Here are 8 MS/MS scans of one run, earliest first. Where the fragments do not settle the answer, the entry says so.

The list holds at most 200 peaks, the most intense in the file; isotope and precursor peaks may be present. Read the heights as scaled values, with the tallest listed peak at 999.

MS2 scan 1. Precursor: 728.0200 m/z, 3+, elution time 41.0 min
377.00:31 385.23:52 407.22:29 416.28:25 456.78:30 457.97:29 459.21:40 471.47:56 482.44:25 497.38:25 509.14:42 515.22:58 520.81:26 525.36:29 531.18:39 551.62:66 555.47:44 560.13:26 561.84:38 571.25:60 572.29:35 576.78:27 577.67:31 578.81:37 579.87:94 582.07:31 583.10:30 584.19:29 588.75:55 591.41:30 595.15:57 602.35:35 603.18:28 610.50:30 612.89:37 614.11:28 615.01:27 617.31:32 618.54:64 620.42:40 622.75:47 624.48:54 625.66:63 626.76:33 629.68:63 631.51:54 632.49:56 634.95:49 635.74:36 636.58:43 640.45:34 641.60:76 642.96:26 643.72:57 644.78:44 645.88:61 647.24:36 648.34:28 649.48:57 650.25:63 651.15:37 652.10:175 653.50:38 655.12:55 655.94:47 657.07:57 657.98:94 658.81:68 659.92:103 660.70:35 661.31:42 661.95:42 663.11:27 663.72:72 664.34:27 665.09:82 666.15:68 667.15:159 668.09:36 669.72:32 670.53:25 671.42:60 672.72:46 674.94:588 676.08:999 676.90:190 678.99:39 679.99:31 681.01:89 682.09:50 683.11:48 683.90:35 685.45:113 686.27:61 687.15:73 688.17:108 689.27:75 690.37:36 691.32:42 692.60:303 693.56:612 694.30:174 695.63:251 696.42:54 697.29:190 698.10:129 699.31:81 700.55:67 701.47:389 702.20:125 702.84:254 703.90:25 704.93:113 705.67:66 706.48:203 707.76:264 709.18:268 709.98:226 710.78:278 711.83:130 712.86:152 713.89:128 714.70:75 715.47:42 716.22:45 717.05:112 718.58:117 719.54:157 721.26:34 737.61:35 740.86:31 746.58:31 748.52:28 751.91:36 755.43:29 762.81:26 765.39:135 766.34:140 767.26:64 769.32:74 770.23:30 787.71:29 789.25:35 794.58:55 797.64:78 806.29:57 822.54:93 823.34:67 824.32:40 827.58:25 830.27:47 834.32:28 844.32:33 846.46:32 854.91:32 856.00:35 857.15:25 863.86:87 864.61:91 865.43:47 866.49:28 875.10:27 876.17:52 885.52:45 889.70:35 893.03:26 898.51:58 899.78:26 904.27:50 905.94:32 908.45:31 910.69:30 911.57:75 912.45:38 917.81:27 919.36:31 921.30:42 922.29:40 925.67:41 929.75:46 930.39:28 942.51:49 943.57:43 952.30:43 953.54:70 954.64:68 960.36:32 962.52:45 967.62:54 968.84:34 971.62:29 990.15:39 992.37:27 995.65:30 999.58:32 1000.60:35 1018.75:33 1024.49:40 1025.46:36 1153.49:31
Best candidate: [Carbamidomethyl]-KLRGEDGESEC[Carbamidomethyl]VINYVEK [unlikely, 20%] / KLRGE[Carbamidomethyl]DGESEC[Carbamidomethyl]VINYVEK [unlikely, 10%] / KLRGEDGE[Carbamidomethyl]SEC[Carbamidomethyl]VINYVEK [unlikely, 10%] / KLRGED[Carbamidomethyl]GESEC[Carbamidomethyl]VINYVEK [unlikely, 10%] / none of these [possible, 50%]
Same sequence; the site is what is uncertain.
Precursor neutral mass: 2181.038 Da
Annotated peaks, taking the likeliest candidate:
652.10,y5
765.39,y6
685.45,y11^2
579.87,b10^2
659.92,b11^2
709.18,b12^2
766.34,b13^2
704.93,y12-H2O^2
864.61,y7 or y15^2

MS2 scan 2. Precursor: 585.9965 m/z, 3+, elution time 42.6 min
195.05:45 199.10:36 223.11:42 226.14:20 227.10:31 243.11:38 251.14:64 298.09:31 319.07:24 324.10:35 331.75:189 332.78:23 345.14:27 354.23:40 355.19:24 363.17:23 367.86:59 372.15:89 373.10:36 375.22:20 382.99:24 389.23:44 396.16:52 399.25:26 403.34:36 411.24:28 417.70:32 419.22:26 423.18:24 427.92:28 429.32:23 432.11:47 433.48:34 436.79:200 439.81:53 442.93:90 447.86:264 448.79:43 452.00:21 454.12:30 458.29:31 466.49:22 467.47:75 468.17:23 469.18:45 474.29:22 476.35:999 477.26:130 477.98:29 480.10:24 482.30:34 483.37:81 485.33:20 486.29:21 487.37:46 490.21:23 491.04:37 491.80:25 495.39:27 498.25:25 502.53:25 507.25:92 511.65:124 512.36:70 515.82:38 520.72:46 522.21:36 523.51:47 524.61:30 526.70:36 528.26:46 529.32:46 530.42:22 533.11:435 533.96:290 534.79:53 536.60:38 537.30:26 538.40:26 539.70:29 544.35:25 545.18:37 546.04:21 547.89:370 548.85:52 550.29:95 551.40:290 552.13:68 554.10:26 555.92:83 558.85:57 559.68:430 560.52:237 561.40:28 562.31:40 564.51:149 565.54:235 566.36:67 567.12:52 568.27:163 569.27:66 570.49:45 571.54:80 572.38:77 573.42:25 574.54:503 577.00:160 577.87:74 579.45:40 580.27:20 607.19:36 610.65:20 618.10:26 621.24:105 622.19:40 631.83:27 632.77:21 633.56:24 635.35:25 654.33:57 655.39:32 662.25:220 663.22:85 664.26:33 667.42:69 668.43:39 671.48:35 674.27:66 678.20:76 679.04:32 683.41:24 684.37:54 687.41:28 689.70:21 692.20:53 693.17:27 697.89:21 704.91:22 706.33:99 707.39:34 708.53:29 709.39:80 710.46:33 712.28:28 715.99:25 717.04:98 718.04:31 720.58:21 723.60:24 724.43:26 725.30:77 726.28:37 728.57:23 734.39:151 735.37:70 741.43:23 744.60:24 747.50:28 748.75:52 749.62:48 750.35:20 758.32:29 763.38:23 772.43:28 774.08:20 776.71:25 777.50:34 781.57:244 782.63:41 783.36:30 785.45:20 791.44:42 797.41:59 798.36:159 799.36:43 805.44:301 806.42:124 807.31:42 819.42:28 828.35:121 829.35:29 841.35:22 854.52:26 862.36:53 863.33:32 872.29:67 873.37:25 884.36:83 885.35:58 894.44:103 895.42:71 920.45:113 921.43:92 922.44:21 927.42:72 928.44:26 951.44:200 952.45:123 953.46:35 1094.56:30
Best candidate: GHEVVVIAPEASIH[Carbamidomethyl]IK [likely, 70%] / none of these [unlikely, 30%]
Precursor neutral mass: 1754.968 Da
Annotated peaks:
654.33,y5
951.44,y8
476.35,y8^2
511.65,y9^2
568.27,y10^2
717.04,y13^2
781.57,y14^2
195.05,b2
324.10,b3
423.18,b4
522.21,b5
621.24,b6
734.39,b7
550.29,y4-NH3
442.93,b9-H2O^2
507.25,b10-H2O^2
805.44,b8 or b15^2
622.19,b6 13C
735.37,b7 13C
952.45,y8 13C

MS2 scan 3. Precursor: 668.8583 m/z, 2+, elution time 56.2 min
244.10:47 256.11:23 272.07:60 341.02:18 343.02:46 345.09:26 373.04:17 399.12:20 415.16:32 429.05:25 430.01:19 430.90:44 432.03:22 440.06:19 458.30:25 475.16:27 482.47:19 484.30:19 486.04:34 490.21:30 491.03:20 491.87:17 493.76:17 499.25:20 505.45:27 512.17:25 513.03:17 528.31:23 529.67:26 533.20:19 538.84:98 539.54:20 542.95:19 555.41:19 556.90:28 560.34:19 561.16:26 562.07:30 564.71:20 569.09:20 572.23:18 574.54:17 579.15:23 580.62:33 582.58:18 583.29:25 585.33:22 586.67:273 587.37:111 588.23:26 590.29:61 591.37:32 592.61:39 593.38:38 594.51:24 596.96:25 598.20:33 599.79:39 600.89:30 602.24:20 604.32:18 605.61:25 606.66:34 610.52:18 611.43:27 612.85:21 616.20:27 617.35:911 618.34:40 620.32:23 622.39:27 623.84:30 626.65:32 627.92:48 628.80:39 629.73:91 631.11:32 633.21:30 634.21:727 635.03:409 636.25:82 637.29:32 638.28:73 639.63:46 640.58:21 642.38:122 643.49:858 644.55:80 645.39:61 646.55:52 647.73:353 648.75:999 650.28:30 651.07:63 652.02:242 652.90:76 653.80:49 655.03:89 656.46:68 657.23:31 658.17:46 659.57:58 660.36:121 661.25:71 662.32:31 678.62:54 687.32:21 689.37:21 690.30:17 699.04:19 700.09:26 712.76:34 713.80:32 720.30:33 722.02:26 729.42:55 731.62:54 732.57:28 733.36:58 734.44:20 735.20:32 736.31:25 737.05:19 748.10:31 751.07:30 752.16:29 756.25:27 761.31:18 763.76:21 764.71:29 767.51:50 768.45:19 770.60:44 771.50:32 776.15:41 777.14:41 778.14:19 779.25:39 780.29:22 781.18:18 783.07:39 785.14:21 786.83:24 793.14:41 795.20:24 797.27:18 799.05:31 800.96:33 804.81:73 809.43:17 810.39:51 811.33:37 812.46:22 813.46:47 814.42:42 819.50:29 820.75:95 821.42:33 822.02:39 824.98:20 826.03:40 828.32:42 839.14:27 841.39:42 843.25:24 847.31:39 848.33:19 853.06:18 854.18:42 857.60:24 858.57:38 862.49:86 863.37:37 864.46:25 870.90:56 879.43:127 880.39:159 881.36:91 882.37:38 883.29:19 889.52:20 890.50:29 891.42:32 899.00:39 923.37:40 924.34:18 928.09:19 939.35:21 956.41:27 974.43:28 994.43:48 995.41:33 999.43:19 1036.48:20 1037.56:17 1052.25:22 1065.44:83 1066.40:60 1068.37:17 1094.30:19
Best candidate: unknown
Precursor neutral mass: 1335.702 Da

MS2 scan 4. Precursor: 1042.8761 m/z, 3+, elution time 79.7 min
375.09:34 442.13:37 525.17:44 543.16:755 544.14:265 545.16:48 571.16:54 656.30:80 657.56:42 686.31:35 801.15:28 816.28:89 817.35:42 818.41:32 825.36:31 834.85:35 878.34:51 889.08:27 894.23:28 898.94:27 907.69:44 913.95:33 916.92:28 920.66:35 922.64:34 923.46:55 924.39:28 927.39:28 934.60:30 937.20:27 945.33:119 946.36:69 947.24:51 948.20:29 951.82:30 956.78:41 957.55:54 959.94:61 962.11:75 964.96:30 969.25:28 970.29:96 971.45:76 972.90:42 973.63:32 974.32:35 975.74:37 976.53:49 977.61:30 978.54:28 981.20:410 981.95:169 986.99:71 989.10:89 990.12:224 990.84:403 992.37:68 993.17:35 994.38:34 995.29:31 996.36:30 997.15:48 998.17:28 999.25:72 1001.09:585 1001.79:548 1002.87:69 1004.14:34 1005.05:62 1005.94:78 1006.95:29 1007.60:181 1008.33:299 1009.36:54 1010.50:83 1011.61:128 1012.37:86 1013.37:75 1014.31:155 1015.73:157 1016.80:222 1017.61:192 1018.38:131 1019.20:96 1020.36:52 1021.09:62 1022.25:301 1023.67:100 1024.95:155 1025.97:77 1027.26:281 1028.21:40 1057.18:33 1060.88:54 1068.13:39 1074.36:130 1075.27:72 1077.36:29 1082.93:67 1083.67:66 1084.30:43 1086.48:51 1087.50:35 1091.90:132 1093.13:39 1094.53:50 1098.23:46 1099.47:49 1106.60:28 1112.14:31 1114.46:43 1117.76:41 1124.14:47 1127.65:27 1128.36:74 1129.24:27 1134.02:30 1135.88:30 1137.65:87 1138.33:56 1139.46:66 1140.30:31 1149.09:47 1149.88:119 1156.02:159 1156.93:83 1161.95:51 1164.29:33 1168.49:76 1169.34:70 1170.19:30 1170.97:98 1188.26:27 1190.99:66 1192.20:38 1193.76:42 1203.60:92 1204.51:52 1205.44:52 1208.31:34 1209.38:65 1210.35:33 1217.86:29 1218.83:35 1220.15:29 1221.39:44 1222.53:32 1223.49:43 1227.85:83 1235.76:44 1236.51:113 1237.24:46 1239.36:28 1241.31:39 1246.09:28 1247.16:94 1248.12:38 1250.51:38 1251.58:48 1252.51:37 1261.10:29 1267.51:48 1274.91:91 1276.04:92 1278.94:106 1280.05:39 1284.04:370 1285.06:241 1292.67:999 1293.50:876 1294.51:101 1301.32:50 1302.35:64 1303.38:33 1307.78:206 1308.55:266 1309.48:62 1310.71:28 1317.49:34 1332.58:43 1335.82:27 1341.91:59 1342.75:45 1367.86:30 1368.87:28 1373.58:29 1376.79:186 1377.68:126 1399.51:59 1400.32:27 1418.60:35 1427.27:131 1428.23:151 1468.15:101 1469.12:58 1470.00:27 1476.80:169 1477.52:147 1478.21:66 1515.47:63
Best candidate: [Carbamidomethyl]-LSLELGGKNPAIIFEDANLEEC[Carbamidomethyl]IPATVR [unlikely, 35%] / none of these [likely, 65%]
Precursor neutral mass: 3125.606 Da
Annotated peaks:
543.16,y5
656.30,y6
816.28,y7
945.33,y8
1074.36,y9
1137.65,b11
1027.26,b19^2
1091.90,b20^2
1156.02,b21^2
1236.51,b22^2
1292.67,b23^2
1376.79,b25^2
1427.27,b26^2
1476.80,b27^2
1022.25,y18-H2O^2
1284.04,b23-H2O^2 or b23-NH3^2
544.14,y5 13C
817.35,y7 13C
946.36,y8 13C
1075.27,y9 13C

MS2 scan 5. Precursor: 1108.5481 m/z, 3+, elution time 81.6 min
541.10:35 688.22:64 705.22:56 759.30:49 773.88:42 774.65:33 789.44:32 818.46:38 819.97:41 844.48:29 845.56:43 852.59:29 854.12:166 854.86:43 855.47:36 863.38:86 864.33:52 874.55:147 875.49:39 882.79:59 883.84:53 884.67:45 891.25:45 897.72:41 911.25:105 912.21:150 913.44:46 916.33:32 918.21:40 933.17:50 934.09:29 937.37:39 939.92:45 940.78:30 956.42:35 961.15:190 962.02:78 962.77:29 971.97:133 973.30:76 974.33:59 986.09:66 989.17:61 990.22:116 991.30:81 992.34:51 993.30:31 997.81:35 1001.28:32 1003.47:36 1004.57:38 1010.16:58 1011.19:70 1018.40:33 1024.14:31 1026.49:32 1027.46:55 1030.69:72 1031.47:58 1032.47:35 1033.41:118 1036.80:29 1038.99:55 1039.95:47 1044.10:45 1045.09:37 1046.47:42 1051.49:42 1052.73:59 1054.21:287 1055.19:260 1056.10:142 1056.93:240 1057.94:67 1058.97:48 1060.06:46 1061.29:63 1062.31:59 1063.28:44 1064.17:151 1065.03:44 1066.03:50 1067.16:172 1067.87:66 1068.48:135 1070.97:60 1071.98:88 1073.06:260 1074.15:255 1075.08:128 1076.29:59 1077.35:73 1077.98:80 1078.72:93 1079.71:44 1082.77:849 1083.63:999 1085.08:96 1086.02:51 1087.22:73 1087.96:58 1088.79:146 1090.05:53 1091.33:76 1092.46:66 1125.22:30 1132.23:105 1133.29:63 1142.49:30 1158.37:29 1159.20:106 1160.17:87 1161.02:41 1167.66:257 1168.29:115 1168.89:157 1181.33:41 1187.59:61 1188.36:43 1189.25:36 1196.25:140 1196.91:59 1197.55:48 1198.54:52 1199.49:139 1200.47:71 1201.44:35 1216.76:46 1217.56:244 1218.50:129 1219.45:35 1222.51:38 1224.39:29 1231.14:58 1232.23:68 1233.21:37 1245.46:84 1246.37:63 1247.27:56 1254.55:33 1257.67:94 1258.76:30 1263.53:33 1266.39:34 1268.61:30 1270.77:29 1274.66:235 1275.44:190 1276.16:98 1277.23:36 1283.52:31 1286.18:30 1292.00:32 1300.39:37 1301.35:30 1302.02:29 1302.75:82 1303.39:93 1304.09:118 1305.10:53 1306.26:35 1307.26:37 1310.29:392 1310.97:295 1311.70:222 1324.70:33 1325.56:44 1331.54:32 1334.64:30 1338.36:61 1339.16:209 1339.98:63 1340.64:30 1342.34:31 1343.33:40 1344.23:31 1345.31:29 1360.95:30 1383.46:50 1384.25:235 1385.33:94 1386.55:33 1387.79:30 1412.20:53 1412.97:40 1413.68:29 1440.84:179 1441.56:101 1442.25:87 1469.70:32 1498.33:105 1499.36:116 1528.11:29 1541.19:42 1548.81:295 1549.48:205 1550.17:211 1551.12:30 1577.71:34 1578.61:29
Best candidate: unknown
Precursor neutral mass: 3322.622 Da

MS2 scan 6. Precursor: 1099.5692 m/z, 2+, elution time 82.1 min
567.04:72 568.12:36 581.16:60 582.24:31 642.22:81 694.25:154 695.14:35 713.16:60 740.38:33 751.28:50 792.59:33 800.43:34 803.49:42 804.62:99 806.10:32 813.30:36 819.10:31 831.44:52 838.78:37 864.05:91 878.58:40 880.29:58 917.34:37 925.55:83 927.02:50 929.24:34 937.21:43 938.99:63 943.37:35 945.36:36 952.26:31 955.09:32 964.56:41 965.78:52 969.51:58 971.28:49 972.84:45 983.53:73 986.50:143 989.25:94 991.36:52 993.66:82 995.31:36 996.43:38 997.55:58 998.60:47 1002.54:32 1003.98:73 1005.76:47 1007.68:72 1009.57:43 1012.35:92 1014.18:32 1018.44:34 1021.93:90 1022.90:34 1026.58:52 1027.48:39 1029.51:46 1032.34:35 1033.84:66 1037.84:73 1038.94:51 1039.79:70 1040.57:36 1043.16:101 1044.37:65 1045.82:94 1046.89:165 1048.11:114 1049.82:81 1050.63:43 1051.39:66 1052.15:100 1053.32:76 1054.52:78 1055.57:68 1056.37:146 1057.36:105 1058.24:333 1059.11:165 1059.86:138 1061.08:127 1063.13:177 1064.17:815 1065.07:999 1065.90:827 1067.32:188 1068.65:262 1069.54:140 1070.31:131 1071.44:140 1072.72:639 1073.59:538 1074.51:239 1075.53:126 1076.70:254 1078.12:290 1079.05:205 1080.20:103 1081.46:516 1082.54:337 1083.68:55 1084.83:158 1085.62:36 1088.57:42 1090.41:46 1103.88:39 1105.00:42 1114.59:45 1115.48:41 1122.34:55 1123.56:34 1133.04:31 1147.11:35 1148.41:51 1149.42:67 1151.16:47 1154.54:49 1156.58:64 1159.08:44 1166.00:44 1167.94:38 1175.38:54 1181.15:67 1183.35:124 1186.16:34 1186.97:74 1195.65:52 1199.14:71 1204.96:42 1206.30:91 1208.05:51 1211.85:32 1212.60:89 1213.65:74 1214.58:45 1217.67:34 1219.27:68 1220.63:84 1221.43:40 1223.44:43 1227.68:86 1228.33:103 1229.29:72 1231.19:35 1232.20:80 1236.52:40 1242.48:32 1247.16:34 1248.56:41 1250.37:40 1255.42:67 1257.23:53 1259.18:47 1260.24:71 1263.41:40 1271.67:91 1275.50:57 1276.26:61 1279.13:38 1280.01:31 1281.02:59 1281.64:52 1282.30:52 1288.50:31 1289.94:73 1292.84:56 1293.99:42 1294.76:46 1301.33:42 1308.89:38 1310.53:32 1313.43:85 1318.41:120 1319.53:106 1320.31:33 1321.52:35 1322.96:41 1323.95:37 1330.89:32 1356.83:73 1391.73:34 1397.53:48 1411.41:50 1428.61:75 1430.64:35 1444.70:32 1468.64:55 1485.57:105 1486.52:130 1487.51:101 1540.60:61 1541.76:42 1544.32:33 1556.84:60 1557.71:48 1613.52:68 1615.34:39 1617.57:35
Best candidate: [Carbamidomethyl]-VVDTLGAGDTFNASVIFSLSK [likely, 70%] / none of these [unlikely, 30%]
Precursor neutral mass: 2197.124 Da
Annotated peaks:
694.25,y6
1212.60,y11
1485.57,y14
1556.84,y15
864.05,y17^2
642.22,b6
986.50,b10
695.14,y6 13C
1213.65,y11 13C
1557.71,y15 13C

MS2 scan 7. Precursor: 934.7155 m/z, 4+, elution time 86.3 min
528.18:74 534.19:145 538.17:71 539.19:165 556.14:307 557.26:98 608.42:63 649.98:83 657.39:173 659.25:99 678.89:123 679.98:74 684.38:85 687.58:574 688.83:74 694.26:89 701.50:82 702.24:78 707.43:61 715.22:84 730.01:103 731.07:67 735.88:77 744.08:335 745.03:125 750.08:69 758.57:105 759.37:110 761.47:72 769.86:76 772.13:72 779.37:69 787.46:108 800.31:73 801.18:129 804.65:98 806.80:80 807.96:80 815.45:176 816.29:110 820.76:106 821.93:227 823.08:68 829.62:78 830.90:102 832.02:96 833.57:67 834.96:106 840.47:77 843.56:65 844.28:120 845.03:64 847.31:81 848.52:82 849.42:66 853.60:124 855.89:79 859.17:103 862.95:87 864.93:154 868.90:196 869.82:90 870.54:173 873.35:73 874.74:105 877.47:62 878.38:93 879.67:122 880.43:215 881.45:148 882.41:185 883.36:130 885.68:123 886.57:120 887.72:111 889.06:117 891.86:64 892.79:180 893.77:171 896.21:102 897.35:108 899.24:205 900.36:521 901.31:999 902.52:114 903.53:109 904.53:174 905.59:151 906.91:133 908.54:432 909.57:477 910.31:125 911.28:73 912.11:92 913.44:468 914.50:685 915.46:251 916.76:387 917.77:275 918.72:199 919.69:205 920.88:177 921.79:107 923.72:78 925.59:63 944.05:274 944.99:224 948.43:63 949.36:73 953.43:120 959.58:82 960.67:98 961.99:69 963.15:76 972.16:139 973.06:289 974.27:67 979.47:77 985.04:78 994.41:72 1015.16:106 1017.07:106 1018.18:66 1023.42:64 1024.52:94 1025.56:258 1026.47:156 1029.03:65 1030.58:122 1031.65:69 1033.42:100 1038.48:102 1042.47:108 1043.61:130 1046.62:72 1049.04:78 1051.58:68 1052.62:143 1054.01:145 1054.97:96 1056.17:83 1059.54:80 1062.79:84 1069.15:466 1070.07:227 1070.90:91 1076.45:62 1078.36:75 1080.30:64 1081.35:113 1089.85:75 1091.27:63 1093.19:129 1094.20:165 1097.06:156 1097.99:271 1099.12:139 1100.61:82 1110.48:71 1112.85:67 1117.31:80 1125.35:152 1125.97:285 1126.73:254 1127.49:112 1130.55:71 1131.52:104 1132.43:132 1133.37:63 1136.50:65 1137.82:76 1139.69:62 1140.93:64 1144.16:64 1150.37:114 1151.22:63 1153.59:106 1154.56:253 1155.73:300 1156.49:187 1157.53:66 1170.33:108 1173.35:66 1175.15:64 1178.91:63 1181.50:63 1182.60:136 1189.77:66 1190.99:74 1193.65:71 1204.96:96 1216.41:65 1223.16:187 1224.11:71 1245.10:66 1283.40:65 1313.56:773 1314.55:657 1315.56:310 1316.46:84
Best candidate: no reliable match
Precursor neutral mass: 3734.833 Da

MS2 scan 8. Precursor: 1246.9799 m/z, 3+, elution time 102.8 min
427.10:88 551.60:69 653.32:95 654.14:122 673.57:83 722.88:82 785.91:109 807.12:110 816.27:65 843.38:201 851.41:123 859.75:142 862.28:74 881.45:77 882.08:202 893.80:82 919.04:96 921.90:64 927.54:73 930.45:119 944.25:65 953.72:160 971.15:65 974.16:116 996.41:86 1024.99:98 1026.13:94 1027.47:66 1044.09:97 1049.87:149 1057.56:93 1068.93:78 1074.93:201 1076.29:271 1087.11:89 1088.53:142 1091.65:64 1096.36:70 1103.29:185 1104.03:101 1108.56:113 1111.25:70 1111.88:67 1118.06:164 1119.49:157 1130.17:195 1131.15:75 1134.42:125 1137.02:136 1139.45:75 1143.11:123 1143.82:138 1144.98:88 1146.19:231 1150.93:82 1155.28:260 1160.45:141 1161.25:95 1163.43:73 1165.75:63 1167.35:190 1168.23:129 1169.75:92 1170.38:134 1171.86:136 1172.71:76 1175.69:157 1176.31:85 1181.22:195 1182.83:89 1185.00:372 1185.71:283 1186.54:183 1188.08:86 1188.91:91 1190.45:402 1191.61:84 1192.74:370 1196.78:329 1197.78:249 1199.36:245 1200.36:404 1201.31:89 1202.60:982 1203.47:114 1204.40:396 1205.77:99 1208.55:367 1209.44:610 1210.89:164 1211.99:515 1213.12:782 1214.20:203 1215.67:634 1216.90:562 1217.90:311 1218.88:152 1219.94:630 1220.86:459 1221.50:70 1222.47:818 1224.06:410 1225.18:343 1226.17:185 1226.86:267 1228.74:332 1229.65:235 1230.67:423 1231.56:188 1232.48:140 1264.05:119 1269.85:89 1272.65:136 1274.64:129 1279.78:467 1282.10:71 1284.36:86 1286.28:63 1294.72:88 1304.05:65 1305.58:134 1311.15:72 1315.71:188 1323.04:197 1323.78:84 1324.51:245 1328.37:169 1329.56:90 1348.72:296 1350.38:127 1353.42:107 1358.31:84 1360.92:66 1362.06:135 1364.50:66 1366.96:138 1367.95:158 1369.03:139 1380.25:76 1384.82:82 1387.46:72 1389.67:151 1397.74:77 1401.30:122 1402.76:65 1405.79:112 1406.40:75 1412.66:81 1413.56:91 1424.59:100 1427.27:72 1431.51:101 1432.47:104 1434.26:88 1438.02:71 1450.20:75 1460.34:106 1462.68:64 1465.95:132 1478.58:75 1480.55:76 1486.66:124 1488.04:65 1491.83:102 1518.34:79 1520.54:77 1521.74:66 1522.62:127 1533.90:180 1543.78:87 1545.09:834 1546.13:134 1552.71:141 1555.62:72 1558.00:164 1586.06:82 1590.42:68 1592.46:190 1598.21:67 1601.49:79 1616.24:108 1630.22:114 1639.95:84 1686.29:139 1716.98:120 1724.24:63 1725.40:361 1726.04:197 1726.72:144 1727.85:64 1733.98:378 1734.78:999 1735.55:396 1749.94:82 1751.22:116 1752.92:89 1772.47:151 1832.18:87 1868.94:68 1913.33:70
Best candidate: HTIQGDYIDTMEEIADLVGVRPNILPLVFTDPR via the M+1 peak [unlikely, 25%] / NGVDINTC[Carbamidomethyl]NQNGLNGLHLASKEGHVKMVVELLHK [unlikely, 5%] / none of these [likely, 70%]
Precursor neutral mass: 3737.918 Da (M+1 peak)
Annotated peaks, taking the likeliest candidate:
1057.56,y9
953.72,y17^2
1103.29,y20^2
1405.79,y25^2
1601.49,y28^2
1397.74,b25^2
1733.98,b31^2
927.54,y8-NH3

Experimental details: Experimental condition: material: liver. The protease used was trypsin. Dissociation method: CID. Expect fragment mass errors of up to 0.5 m/z.